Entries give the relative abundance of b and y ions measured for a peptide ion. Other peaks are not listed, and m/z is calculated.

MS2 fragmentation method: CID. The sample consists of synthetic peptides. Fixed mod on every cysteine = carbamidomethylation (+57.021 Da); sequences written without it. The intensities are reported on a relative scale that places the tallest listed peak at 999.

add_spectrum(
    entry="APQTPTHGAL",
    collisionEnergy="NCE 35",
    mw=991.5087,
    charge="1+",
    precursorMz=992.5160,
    mz=[397.219, 398.203, 495.256, 498.267, 595.320, 596.304, 696.367, 733.363, 790.384, 824.426, 861.421, 921.479],
    intensity=[210, 30, 10, 80, 769, 50, 999, 480, 330, 90, 829, 130],
    ann=["y4+", "b4+", "b5+", "y5+", "y6+", "b6+", "y7+", "b7+", "b8+", "y8+", "b9+", "y9+"]
)

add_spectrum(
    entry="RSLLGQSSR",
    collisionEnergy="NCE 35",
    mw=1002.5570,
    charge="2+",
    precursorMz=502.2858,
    mz=[175.119, 235.658, 239.124, 244.140, 262.151, 324.177, 328.198, 349.183, 357.224, 371.714, 380.719, 415.230, 424.235, 470.309, 477.242, 527.330, 534.263, 647.347, 655.389, 742.421, 760.431, 829.453, 847.463],
    intensity=[337, 21, 11, 158, 53, 84, 42, 116, 95, 42, 53, 84, 74, 999, 189, 179, 410, 242, 536, 273, 347, 631, 915],
    ann=["y1+", "b4++", "y4++", "b2+", "y2+", "y6++", "b6++", "y3+", "b3+", "b7++", "y7++", "b8++", "y8++", "b4+", "y4+", "b5+", "y5+", "y6+", "b6+", "b7+", "y7+", "b8+", "y8+"]
)

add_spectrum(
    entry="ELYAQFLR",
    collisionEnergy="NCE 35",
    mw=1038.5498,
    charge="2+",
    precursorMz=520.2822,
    mz=[175.119, 243.134, 288.203, 399.219, 406.197, 435.271, 477.234, 563.330, 605.293, 634.367, 752.361, 797.430, 865.445],
    intensity=[250, 100, 310, 330, 60, 999, 40, 619, 40, 410, 20, 350, 50],
    ann=["y1+", "b2+", "y2+", "y6++", "b3+", "y3+", "b4+", "y4+", "b5+", "y5+", "b6+", "y6+", "b7+"]
)

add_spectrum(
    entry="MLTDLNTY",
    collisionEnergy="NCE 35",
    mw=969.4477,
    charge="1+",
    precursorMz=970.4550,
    mz=[283.129, 346.180, 397.172, 461.206, 510.256, 574.291, 625.283, 688.333, 726.330, 789.381, 839.415],
    intensity=[20, 20, 40, 210, 60, 649, 90, 579, 270, 999, 140],
    ann=["y2+", "b3+", "y3+", "b4+", "y4+", "b5+", "y5+", "b6+", "y6+", "b7+", "y7+"]
)

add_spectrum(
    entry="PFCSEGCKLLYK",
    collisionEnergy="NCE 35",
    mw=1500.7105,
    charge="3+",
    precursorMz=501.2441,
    mz=[147.113, 155.592, 212.134, 245.128, 268.676, 310.176, 332.723, 405.159, 412.739, 423.260, 441.249, 483.694, 492.191, 536.344, 540.236, 549.287, 596.778, 621.234, 629.302, 664.439, 678.255, 702.836, 824.470, 838.286, 881.491, 966.381, 1079.465],
    intensity=[50, 30, 10, 60, 20, 60, 10, 80, 549, 280, 300, 390, 999, 80, 40, 110, 90, 120, 989, 120, 40, 869, 10, 50, 30, 20, 20],
    ann=["y1+", "y2++", "y3++", "b2+", "y4++", "y2+", "y5++", "b3+", "y6++", "y3+", "y7++", "b8++", "b4+", "y4+", "b9++", "y9++", "b10++", "b5+", "y10++", "y5+", "b6+", "y11++", "y6+", "b7+", "y7+", "b8+", "b9+"]
)

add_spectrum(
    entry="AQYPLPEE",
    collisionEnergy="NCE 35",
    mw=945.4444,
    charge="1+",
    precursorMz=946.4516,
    mz=[363.166, 374.156, 460.219, 487.240, 573.303, 584.293, 670.356, 747.356, 799.398],
    intensity=[40, 490, 20, 20, 340, 999, 20, 380, 200],
    ann=["b3+", "y3+", "b4+", "y4+", "b5+", "y5+", "b6+", "y6+", "b7+"]
)